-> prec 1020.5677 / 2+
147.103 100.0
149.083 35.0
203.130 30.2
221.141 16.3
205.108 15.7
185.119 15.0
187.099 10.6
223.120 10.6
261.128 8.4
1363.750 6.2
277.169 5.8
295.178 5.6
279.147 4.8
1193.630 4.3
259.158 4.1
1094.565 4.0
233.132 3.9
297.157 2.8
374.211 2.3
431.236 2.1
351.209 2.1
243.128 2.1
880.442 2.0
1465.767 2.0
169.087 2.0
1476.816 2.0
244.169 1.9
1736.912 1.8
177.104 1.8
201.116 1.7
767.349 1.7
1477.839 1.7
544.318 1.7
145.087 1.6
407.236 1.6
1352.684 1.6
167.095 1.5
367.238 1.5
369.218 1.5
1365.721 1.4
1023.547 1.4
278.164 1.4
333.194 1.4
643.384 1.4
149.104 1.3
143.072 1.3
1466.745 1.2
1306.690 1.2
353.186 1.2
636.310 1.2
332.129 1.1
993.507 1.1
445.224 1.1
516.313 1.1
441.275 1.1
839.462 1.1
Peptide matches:
- GFVPYIGIVTILMNDYPK (90%)
Modified residues: none
Calculated monoisotopic mass: 2039.0802 Da
Error: +19.9 ppm
Explained intensity: 9%
Backbone bonds with an ion: 12 of 17
Organism: Homo sapiens
Identified fragments:
177.104  a2
244.169  y2
407.236  y3
636.310  y5
767.349  y6
880.442  y7
993.507  y8
1094.565  y9
1193.630  y10
1306.690  y11
1363.750  y12
1476.816  y13
1736.912  y15

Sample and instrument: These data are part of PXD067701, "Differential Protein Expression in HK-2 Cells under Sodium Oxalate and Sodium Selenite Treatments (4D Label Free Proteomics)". The sample was sourced from Homo sapiens. The sample: strain: HK-2; material: cells; treatment: sodium oxalate. Cleavage enzyme: trypsin. Spectra were acquired by HCD fragmentation; the instrument was Q Exactive.